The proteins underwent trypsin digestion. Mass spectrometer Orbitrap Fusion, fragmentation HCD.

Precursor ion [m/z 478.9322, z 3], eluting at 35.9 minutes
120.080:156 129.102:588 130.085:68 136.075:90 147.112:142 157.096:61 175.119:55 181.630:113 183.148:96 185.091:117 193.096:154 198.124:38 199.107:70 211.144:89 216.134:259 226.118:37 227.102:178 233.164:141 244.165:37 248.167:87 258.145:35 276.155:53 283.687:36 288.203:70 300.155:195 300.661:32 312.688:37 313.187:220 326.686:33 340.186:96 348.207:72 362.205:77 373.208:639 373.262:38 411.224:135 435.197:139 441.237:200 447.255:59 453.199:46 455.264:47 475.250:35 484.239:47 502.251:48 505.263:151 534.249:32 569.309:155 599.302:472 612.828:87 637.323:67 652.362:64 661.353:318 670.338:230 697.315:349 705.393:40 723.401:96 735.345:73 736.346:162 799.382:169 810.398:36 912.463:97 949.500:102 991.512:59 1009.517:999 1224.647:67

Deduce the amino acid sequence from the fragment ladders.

A precursor at m/z 478.9322 with charge 3+ means a neutral mass of 1433.775 Da.

Start at 19.018 (water plus a proton) and follow the y series from the C-terminus:
y1 147.112: +128.094 = K
y2 276.155: +129.043 = E
y3 373.208: +97.053 = P
y4 502.251: +129.043 = E
y5 599.302: +97.051 = P
y6 670.338: +71.036 = A
y7 799.382: +129.044 = E
y8 912.463: +113.081 = L/I
y9 1009.517: +97.054 = P
y11 1224.647: +215.130 = a mass that would fit K + S
What is left from the last y ion to MH+: 210.14 = a mass that would fit L/I + P

What the steps support is <210.14><215.130>PLEAPEPEK; they leave the rest open. Read L as L or I.

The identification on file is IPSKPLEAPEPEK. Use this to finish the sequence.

210.14: IP, 210.137 by calculation
215.130: SK, 215.127 by calculation
The peptide's calculated mass is 1433.777 Da.

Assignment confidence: 0.99
Annotation: 129.102 -> y1-H2O; 130.085 -> y1-NH3; 147.112 -> y1; 157.096 -> int PS-CO; 183.148 -> a2; 185.091 -> int PS; 198.124 -> int SK-H2O; 199.107 -> int PE-CO; 211.144 -> b2; 216.134 -> int SK; 227.102 -> int PE; 258.145 -> y2-H2O; 276.155 -> y2; 300.155 -> y5++; 313.187 -> int PSK; 340.186 -> int PLE; 373.208 -> y3; 411.224 -> int PLEA; 441.237 -> y12+++; 453.199 -> int PEPE; 484.239 -> y4-H2O; 502.251 -> y4; 505.263 -> y9++; 569.309 -> y10++; 599.302 -> y5; 612.828 -> y11++; 652.362 -> int PSKPLE; 661.353 -> y12++; 670.338 -> y6; 799.382 -> y7; 912.463 -> y8; 991.512 -> y9-H2O; 1009.517 -> y9; 1224.647 -> y11